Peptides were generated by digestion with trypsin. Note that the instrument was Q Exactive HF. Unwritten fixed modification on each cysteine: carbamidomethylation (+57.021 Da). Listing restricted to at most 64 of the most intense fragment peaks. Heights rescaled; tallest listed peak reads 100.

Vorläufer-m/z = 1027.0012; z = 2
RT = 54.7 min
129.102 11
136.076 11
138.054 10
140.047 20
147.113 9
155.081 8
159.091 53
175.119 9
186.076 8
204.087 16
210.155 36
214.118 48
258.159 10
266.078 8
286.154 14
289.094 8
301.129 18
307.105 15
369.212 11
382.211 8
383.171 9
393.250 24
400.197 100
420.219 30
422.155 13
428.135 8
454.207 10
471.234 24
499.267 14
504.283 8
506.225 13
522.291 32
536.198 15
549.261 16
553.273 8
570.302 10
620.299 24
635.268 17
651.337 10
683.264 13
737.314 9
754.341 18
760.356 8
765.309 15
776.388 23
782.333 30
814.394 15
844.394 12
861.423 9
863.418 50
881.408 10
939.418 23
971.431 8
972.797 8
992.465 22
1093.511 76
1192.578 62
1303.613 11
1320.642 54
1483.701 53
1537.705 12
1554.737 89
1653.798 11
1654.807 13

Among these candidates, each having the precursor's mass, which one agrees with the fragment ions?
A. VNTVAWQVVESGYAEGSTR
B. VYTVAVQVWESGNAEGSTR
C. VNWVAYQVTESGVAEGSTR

Answer: C
b and y ions that find a matching peak: 5 for A, 5 for B and 18 for C.

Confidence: very high, 99%
Explained peaks: 175.12 (y1), 420.22 (y4), 549.26 (y5), 620.30 (y6), 776.39 (y8), 863.42 (y9), 992.47 (y10), 1093.51 (y11), 1192.58 (y12), 1320.64 (y13), 1483.70 (y14), 1554.74 (y15), 1653.80 (y16), 214.12 (b2), 400.20 (b3), 499.27 (b4), 570.30 (b5), 861.42 (b7), 1303.61 (y13-NH3), 1537.71 (y15-NH3), 383.17 (b3-NH3), 553.27 (b5-NH3), 844.39 (b7-NH3), 258.16 (internal-WV-CO), 286.15 (internal-WV), 301.13 (internal-NW), 471.23 (internal-NWVA), 136.08 (Y immonium), 159.09 (W immonium), 1654.81 (y16 M+1)